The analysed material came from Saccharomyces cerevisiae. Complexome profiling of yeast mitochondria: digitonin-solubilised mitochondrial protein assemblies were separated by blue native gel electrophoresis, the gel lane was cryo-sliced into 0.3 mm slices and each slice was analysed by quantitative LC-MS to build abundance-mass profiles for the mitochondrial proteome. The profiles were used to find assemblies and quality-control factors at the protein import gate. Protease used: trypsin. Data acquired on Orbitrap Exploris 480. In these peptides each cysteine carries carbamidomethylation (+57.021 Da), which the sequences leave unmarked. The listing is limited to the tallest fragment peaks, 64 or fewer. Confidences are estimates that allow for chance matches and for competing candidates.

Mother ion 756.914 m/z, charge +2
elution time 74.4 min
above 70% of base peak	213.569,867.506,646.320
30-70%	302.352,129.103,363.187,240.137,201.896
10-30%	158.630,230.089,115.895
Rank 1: GIIRDNVVPWSEK
Chance of being right: 60%
Next best: other (40%)
Observed mass: 1511.813 Da
Fragment annotation:
ion	m/z
y3	363.187
y5	646.320
b8	867.506
y1-H2O	129.103